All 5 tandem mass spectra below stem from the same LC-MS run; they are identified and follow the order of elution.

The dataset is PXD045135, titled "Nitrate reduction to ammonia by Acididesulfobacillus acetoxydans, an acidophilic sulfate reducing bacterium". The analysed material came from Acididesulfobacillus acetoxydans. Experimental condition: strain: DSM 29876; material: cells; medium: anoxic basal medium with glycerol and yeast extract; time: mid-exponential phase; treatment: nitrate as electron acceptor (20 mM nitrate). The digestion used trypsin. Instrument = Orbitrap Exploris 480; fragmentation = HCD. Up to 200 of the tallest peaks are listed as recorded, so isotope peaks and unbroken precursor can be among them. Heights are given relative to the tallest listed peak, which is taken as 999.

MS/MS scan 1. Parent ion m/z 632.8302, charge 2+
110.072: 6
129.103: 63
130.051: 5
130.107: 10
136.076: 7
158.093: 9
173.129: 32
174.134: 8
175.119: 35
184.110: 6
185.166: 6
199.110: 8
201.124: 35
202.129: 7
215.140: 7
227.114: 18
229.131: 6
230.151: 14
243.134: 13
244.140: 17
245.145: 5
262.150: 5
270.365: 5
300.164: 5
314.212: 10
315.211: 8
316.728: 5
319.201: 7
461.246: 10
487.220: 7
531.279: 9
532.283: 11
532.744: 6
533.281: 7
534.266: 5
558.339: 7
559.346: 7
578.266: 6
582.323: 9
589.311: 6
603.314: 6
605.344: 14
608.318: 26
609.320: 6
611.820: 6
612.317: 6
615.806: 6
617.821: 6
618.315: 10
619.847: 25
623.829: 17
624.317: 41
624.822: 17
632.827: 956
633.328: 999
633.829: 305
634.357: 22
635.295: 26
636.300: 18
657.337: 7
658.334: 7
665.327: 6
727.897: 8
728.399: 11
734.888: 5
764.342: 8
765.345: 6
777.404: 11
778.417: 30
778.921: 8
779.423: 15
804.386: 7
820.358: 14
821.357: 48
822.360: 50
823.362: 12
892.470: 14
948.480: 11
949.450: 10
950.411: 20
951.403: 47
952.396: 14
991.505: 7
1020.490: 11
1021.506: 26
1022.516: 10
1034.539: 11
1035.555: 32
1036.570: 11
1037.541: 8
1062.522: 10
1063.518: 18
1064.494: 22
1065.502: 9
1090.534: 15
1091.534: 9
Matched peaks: 158.093 is y(1)-NH3; 175.119 is y(1); 227.114 is b(2)-NH3; 229.131 is y(2)-NH3; 244.140 is b(2); 245.145 is b(2) M+1; 300.164 is y(3)-NH3; 461.246 is y(5); 487.220 is b(4); 589.311 is y(11)++; 608.318 is y(6); 609.320 is y(6) M+1; 623.829 is precursor-H2O++; 624.317 is precursor-NH3++; 624.822 is precursor-NH3++ M+1; 632.827 is precursor++; 633.328 is precursor++ M+1; 633.829 is precursor++ M+2; 657.337 is b(6); 778.417 is y(8); 779.423 is y(8) M+1; 804.386 is b(7); 892.470 is y(9); 1021.506 is y(10); 1022.516 is y(10) M+1; 1090.534 is b(11); 1091.534 is b(11) M+1
Rank 1: SRENGIFSGAAR (99%)
Calculated mass: 1263.6320 Da
Taxon: Acididesulfobacillus acetoxydans

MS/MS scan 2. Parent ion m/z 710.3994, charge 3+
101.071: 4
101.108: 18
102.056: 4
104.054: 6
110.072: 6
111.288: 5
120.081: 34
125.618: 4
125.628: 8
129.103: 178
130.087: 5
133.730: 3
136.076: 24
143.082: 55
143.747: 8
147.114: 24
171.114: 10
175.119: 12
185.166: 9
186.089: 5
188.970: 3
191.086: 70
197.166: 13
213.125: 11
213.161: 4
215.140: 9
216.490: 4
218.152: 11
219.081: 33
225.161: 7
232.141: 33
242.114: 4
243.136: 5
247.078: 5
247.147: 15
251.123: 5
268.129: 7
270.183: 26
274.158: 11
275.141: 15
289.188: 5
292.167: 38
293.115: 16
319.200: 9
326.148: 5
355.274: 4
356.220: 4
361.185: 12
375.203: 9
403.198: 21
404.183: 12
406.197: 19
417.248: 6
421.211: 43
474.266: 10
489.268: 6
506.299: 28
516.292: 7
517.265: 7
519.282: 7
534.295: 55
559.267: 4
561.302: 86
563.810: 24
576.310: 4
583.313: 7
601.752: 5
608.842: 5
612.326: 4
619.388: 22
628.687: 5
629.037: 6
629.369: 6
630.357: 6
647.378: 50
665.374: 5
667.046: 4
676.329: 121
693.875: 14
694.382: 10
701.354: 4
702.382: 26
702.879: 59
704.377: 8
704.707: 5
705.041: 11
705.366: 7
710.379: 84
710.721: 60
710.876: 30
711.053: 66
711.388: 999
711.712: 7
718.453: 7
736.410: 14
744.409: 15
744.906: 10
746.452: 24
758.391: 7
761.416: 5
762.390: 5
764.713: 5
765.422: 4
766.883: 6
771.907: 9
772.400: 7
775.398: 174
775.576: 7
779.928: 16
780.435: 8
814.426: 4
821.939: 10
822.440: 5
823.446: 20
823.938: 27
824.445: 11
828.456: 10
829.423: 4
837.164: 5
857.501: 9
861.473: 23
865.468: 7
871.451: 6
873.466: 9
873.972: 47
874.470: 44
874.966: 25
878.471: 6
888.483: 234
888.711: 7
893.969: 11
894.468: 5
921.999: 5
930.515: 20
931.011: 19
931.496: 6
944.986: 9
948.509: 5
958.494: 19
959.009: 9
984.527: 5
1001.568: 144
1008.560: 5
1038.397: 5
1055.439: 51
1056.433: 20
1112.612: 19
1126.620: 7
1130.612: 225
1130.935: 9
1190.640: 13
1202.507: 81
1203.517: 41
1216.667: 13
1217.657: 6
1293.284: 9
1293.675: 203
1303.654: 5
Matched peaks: 101.071 is imm(Q); 101.108 is imm(K); 102.056 is imm(E); 129.103 is y(1)-H2O; 130.087 is y(1)-NH3; 147.114 is y(1); 171.114 is b(2); 218.152 is y(2); 270.183 is b(3); 289.188 is y(3); 417.248 is y(4); 665.374 is y(12)++; 744.409 is y(14)++; 744.906 is y(14)++ M+1; 779.928 is y(15)++; 780.435 is y(15)++ M+1; 823.446 is y(16)++; 873.972 is y(17)++; 874.470 is y(17)++ M+1; 874.966 is y(17)++ M+2; 921.999 is y(18)-NH3++; 930.515 is y(18)++; 931.011 is y(18)++ M+1; 1001.568 is y(9); 1008.560 is y(20)++; 1112.612 is y(10)-NH3; 1216.667 is y(11)
Rank 1: LGVITSATGLSQEEKVVQAAK (90%)
Calculated mass: 2128.1739 Da
Taxon: Acididesulfobacillus acetoxydans
Apparently also in the isolation window: KYEILVDSIEGR (2+, m/z 711.39): 175.119 is y(1); 232.141 is y(2); 292.167 is b(2); 361.185 is y(3); 421.211 is b(3); 474.266 is y(4); 534.295 is b(4); 561.302 is y(5); 647.378 is b(5); 676.329 is y(6); 746.452 is b(6); 775.398 is y(7); 861.473 is b(7); 888.483 is y(8); 948.509 is b(8); 1130.612 is y(10); 1190.640 is b(10); 1293.675 is y(11)

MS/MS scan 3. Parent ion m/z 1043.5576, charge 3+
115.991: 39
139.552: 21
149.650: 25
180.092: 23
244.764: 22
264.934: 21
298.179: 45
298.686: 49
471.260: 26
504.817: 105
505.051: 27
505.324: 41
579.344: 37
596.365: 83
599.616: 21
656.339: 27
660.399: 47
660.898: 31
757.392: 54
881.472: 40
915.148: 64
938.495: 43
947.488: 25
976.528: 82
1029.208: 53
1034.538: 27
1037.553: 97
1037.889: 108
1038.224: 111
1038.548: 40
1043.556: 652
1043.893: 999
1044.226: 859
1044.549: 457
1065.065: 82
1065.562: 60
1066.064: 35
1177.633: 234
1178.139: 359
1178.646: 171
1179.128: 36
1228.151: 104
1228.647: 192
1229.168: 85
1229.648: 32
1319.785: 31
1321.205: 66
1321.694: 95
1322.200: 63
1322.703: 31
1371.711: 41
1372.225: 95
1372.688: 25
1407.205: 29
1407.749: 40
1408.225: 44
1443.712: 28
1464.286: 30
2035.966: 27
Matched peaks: 298.179 is b(3)-H2O; 298.686 is y(5)++; 504.817 is y(9)++; 579.344 is y(5)-NH3; 596.365 is y(5); 656.339 is b(6)-H2O; 660.399 is y(12)++; 660.898 is y(12)++ M+1; 757.392 is b(7)-H2O; 938.495 is y(25)+++; 1037.553 is precursor-H2O+++; 1037.889 is precursor-H2O+++ M+1; 1038.224 is precursor-H2O+++ M+2; 1043.556 is precursor+++; 1043.893 is precursor+++ M+1; 1044.226 is precursor+++ M+2; 1065.065 is y(19)++; 1065.562 is y(19)++ M+1; 1066.064 is y(19)++ M+2; 1177.633 is y(21)++; 1178.139 is y(21)++ M+1; 1178.646 is y(21)++ M+2; 1228.151 is y(22)++; 1228.647 is y(22)++ M+1; 1319.785 is y(12); 1321.205 is y(23)++; 1371.711 is y(24)++
Rank 1: TTLATWTPKGPEFSYEPVDVSLIPPRAR (90%)
Calculated mass: 3127.6342 Da
Taxon: Acididesulfobacillus acetoxydans

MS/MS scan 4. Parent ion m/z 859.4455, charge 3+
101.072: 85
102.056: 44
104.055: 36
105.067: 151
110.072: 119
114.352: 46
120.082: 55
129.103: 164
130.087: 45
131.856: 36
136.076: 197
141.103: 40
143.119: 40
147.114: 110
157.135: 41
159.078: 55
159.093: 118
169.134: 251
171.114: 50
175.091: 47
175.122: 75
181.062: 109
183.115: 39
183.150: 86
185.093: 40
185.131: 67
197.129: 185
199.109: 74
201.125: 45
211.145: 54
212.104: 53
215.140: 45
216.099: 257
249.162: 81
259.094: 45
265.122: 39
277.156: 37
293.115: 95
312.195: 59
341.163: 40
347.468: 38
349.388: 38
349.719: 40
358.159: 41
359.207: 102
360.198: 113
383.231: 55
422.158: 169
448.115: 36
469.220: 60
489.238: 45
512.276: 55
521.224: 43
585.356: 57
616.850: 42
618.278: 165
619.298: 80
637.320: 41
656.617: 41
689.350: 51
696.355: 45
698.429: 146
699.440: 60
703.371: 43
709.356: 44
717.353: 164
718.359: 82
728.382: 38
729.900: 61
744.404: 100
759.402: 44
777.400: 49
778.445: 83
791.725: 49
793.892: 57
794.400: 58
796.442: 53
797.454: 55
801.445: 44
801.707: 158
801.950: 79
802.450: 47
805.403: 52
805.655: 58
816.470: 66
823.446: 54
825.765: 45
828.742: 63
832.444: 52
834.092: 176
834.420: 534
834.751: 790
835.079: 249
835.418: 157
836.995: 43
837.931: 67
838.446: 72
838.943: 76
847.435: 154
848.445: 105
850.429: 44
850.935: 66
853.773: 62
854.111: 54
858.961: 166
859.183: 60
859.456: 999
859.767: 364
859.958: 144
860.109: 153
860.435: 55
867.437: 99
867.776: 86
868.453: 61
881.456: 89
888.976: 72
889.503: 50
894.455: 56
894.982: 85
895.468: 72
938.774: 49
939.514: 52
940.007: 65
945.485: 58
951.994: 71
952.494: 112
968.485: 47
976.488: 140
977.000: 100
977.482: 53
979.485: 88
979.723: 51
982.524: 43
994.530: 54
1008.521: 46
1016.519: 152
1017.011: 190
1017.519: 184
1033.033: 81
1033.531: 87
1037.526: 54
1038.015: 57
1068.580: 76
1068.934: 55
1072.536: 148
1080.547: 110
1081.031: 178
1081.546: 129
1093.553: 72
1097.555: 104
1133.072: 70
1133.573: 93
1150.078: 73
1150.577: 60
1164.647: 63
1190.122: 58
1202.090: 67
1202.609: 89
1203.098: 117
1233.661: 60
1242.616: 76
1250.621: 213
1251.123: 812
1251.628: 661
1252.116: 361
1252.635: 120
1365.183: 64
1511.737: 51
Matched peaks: 101.072 is imm(Q); 102.056 is imm(E); 110.072 is imm(H); 159.093 is imm(W); 171.114 is a(2); 175.122 is y(1); 199.109 is b(2); 312.195 is b(3); 383.231 is b(4); 512.276 is b(5); 744.404 is y(7); 825.765 is y(22)+++; 853.773 is precursor-NH3+++; 854.111 is precursor-NH3+++ M+1; 868.453 is y(15)++; 881.456 is y(8); 945.485 is b(17)++; 976.488 is y(17)++; 1033.033 is y(18)++; 1033.531 is y(18)++ M+1; 1097.555 is y(19)++; 1133.072 is y(20)++; 1133.573 is y(20)++ M+1; 1164.647 is y(11)
Rank 1: TPLAELSEEQWQGLLHGTQSPVR (90%)
Calculated mass: 2575.3031 Da
Taxon: Acididesulfobacillus acetoxydans

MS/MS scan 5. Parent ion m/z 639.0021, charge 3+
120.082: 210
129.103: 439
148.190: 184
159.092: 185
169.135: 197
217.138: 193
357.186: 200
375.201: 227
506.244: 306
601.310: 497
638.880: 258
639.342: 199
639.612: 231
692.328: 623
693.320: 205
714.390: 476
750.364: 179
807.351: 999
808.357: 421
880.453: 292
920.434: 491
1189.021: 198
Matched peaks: 159.092 is imm(W); 217.138 is a(2); 357.186 is y(3)-H2O; 375.201 is y(3); 506.244 is y(4); 601.310 is b(5); 692.328 is y(5); 714.390 is b(6); 807.351 is y(6); 808.357 is y(6) M+1; 920.434 is y(7)
Rank 1: LMQEVLPALIDWMEAR (90%)
Calculated mass: 1913.9743 Da
Taxon: Acididesulfobacillus acetoxydans